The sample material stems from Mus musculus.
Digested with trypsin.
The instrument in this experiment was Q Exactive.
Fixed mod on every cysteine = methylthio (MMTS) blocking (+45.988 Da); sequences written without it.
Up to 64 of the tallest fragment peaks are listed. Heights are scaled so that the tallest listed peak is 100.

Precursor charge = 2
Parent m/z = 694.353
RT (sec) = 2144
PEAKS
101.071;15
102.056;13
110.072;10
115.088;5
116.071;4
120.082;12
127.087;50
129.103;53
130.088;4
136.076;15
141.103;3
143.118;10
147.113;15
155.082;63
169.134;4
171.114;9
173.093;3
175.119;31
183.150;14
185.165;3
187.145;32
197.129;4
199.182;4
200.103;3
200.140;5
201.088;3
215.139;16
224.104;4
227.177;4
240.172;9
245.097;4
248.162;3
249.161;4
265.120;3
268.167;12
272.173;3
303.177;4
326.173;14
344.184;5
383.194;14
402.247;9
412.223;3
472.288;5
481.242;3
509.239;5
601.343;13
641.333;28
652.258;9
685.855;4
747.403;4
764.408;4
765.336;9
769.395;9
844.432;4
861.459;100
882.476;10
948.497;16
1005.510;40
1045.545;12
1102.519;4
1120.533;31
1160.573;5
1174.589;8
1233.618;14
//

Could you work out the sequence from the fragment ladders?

A neutral mass of 1386.691 Da follows from the precursor at m/z 694.353 with charge 2+.

y series, C-terminal residue first, counted from water plus a proton (19.018):
y1 175.119: +156.101 = R
y2 303.177: +128.058 = Q
y3 402.247: +99.070 = V
y5 601.343: +199.096 = a gap, perhaps A + Q
y6 764.408: +163.065 = Y
y7 861.459: +97.051 = P
y8 948.497: +87.038 = S
y9 1005.510: +57.013 = G
y10 1120.533: +115.023 = D
y11 1233.618: +113.085 = L/I
From the last y ion to the intact peptide (MH+): 154.08 = a gap, perhaps G + P

b series, N-terminal residue first, counted from a proton (1.007):
b2 155.082: +154.075 = a gap, perhaps G + P
b3 268.167: +113.085 = L/I
b4 383.194: +115.027 = D

These steps get as far as (154.075 Da)LDGSPY(199.096 Da)VQR, leaving the gaps open. Each L may be isoleucine.

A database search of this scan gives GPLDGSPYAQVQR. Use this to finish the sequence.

Gap 154.075 -> GP (154.074)
Gap 199.096 -> AQ (199.096)
Whole peptide: calculated 1386.689 Da, measured 1386.691.

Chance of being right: 99%
Fragment annotation: imm. Q at 101.071 | a2 at 127.087 | imm. Y at 136.076 | b2 at 155.082 | y1 at 175.119 | int. AQ at 200.103 | a3 at 240.172 | b3 at 268.167 | y2 at 303.177 | int. PLD at 326.173 | b4 at 383.194 | y3 at 402.247 | b6-H2O at 509.239 | y5 at 601.343 | y6 at 764.408 | y7-NH3 at 844.432 | y7 at 861.459 | y8 at 948.497 | y9 at 1005.510 | y10-H2O at 1102.519 | y10 at 1120.533 | y11 at 1233.618